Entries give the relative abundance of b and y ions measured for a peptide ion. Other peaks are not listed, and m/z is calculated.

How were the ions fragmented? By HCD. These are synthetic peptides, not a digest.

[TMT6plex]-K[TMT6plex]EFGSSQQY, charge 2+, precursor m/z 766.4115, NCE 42
182.081 63 y1
310.140 7 y2
460.784 73 b4++
504.300 100 b5++
547.816 75 b6++
587.428 69 b1
611.845 72 b7++
675.875 11 b8++
716.471 55 b2
863.539 22 b3
920.561 32 b4
1007.593 30 b5
1094.625 19 b6
1222.683 11 b7

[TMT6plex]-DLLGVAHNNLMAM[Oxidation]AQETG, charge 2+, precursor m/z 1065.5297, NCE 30
177.087 4 y2
306.130 3 y3
345.197 24 b1
434.188 7 y4
458.281 14 b2
505.225 3 y5
571.365 19 b3
582.322 53 b9++
628.387 14 b4
638.864 96 b10++
652.261 6 y6
704.384 61 b11++
723.298 4 y7
727.455 41 b5
739.903 100 b12++
798.492 38 b6
813.421 81 b13++
848.939 46 b14++
854.338 3 y8
912.969 40 b15++
935.551 22 b7
977.490 39 b16++
1028.014 26 b17++
1049.594 13 b8
1163.637 18 b9
1276.721 20 b10
1332.567 3 y12
1407.762 25 b11
1478.799 15 b12
1625.834 3 b13

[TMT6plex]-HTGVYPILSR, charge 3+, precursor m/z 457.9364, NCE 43
175.119 49 y1
184.118 18 b1++
234.642 16 b2++
262.151 16 y2
263.153 33 b3++
293.190 9 y5++
312.687 4 b4++
367.229 54 b1
375.235 48 y3
468.277 23 b2
488.319 40 y4
525.298 100 b3
585.372 85 y5
624.367 31 b4
748.435 8 y6
787.430 3 b5